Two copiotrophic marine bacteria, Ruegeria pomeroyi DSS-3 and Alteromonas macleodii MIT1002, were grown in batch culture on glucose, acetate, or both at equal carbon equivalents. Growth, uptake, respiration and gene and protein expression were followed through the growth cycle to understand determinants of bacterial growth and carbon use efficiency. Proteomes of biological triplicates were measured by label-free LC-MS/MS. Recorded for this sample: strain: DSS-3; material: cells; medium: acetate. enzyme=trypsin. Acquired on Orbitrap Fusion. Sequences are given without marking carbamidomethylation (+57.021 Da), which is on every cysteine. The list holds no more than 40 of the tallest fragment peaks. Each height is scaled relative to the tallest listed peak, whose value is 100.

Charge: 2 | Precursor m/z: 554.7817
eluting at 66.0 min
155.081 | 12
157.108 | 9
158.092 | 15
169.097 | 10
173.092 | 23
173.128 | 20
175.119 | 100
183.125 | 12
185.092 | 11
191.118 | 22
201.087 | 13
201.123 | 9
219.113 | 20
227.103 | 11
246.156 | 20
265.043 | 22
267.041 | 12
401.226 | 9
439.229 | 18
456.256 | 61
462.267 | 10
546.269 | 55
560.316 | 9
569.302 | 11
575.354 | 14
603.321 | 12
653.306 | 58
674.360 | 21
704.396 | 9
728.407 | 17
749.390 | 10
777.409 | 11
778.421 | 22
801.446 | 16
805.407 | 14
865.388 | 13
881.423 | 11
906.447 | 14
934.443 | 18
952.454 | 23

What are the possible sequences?
RALDFAMER
Probability: 99%

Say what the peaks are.
175.119: y1
653.306: y5
881.423: y7
952.454: y8
456.256: b4
603.321: b5
674.360: b6
805.407: b7
934.443: b8
157.108: y1-H2O
158.092: y1-NH3
439.229: b4-NH3
777.409: a7
906.447: a8
546.269: p-NH3²⁺
191.118: int FA-CO
219.113: int FA

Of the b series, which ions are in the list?
b4, b5, b6, b7 and b8.

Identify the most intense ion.
mz=175.119; ion=y1; description=the last residue (R), charge 1+